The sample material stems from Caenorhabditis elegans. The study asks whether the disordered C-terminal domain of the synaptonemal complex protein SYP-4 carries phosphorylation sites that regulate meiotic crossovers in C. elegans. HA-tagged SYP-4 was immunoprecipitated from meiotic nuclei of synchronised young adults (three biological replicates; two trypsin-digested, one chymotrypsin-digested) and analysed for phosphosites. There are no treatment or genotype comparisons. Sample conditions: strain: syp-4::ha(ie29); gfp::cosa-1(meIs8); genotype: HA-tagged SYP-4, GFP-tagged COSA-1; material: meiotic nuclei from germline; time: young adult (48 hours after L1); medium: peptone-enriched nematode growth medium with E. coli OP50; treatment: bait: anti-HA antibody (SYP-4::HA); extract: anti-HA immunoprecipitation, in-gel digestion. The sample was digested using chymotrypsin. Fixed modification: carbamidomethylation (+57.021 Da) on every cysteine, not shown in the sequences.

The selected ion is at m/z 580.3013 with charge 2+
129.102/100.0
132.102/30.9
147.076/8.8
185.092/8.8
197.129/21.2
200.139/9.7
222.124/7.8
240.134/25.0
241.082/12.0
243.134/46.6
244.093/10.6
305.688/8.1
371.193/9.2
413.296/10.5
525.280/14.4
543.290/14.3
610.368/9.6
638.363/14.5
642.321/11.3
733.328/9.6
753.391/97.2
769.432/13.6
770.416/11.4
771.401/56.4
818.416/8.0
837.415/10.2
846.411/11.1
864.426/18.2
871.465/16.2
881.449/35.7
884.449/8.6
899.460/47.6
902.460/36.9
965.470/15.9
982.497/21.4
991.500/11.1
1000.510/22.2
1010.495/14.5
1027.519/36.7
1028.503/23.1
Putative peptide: EKERLDQEL
ID confidence: 99%
Other contenders: nothing close
Modifications: none
Formula: C48H82N14O19
Calculated monoisotopic mass: 1158.5881 Da
Precursor error: -0.0 ppm
Explained intensity: 58%
Cleavages seen: 5 of 8
Source protein: Small ribosomal subunit protein uS4 (rps-9, Q20228)
Protein's organism: Caenorhabditis elegans
Neutral mass: 1158.588 Da
Order taken from the database: E1-K2, E3-R4, L5-D6
Explained peaks: 132.102 [y1]; 902.460 [y7]; 543.290 [b4]; 771.401 [b6]; 899.460 [b7]; 1028.503 [b8]; 243.134 [y2-H2O]; 371.193 [y3-H2O]; 884.449 [y7-H2O]; 240.134 [b2-H2O]; 525.280 [b4-H2O]; 638.363 [b5-H2O]; 753.391 [b6-H2O]; 881.449 [b7-H2O]; 1010.495 [b8-H2O]; 871.465 [a7]; 1000.510 [a8]; 244.093 [int(DQ)]